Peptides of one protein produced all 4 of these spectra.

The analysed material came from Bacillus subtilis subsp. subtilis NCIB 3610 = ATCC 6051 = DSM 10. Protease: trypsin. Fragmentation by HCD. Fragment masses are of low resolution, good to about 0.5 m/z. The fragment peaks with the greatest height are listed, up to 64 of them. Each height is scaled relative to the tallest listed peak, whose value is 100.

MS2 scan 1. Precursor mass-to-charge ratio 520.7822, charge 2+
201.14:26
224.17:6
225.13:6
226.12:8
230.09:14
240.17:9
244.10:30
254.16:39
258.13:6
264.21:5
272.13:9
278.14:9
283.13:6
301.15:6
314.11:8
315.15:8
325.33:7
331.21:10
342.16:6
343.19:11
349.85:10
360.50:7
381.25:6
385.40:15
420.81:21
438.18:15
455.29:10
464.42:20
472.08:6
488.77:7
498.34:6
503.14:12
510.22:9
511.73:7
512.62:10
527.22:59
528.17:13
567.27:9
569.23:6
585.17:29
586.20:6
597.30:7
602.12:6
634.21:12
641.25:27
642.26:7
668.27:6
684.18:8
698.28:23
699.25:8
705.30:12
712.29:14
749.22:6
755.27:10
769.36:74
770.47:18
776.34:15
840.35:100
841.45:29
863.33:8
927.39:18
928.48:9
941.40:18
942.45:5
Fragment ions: 381.25 (y3 +HPK), 438.18 (y4 +G), 585.17 (y5 +M(ox)), 698.28 (y6 +I), 349.85 (y6 2+), 769.36 (y7 +A), 385.40 (y7 2+), 840.35 (y8 +A), 420.81 (y8 2+), 927.39 (y9 +S), 464.42 (y9 2+), 201.14 (b2 +LS), 272.13 (b3 +A), 343.19 (b4 +A), 226.12 (y2-H2O), 254.16 (b3-H2O), 244.10 (y2 or a3), 511.73 (p-H2O 2+), 586.20 (y5 M+1), 699.25 (y6 M+1), 770.47 (y7 M+1), 841.45 (y8 M+1), 928.48 (y9 M+1)
Proposed sequence: LSAAIM(ox)GHPK
Chance of being right: 99%
Competing matches: none in contention

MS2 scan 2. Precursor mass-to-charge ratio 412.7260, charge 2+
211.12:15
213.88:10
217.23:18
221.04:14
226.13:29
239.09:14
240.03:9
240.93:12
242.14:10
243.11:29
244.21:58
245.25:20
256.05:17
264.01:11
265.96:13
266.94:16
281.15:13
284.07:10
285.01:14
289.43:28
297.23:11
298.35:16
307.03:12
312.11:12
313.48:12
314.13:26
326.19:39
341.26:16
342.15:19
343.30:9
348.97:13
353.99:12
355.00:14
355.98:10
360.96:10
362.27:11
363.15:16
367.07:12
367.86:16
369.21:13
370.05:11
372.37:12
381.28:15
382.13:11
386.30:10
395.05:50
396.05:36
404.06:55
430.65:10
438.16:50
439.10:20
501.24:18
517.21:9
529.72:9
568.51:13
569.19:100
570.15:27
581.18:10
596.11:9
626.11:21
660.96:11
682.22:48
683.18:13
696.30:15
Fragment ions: 244.21 (y2 +PK), 438.16 (y4 +GH), 569.19 (y5 +M), 682.22 (y6 +I), 256.05 (b3 +AAI), 581.18 (b6 +MGH), 363.15 (y3-H2O), 404.06 (p-H2O 2+), 439.10 (y4 M+1), 570.15 (y5 M+1), 683.18 (y6 M+1)
Proposed sequence: AAIMGHPK
Chance of being right: 99%
Competing matches: none in contention

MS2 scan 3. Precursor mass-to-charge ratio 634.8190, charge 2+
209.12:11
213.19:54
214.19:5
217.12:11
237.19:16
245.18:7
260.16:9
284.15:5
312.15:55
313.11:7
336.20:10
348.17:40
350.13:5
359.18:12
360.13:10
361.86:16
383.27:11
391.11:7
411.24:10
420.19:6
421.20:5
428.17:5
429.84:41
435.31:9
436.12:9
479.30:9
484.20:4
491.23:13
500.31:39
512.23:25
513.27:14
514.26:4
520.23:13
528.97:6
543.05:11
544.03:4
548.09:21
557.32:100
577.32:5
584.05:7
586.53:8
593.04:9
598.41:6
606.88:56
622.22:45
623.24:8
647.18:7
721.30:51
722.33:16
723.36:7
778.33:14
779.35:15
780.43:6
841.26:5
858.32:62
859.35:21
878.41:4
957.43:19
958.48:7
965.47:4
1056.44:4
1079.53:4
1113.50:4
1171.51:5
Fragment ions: 360.13 (y3 +QGR), 491.23 (y4 +M), 622.22 (y5 +M), 721.30 (y6 +V), 858.32 (y7 +H), 429.84 (y7 2+), 957.43 (y8 +V), 479.30 (y8 2+), 1056.44 (y9 +V), 528.97 (y9 2+), 1171.51 (y10 +D), 213.19 (b2 +PD), 312.15 (b3 +V), 411.24 (b4 +V), 647.18 (b6 +HV), 778.33 (b7 +M), 841.26 (y7-NH3), 284.15 (a3), 383.27 (a4), 623.24 (y5 M+1), 722.33 (y6 M+1), 859.35 (y7 M+1), 958.48 (y8 M+1)
Proposed sequence: PDVVHVMMQGR
Chance of being right: 99%
Competing matches: none in contention

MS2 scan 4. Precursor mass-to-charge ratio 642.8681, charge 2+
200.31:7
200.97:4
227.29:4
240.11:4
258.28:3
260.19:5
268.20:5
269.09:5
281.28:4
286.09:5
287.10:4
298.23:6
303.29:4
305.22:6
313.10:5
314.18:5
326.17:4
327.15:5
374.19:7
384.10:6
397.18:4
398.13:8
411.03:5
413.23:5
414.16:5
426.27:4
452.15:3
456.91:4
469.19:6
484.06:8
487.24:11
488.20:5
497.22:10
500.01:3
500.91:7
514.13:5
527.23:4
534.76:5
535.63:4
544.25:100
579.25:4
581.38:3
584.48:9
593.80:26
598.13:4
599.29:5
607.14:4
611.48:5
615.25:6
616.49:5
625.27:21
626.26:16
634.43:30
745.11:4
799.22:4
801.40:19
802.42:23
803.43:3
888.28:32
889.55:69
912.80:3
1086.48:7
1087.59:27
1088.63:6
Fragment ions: 303.29 (y2 +QR), 374.19 (y3 +A), 487.24 (y4 +L), 801.40 (y8), 888.28 (y9 +S), 1086.48 (y10 +K(but)), 544.25 (y10 2+), 593.80 (y11 2+ +V), 397.18 (b3 +VVK(but)), 286.09 (y2-NH3), 469.19 (y4-H2O), 599.29 (y5-NH3), 584.48 (y11-H2O 2+), 581.38 (b6-NH3), 488.20 (y4 M+1)
Proposed sequence: VVK(but)SGGAELAQR
Chance of being right: 90%
Competing matches: none in contention

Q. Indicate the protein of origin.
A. Vegetative protein 296 (sufC, P80866).

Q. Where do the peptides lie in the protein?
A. LSAAIMGHPK (47-56), AAIMGHPK (49-56), PDVVHVMMQGR (215-225), VVKSGGAELAQR (226-237).

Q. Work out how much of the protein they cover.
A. Sequence coverage: 33/261 residues, 13%.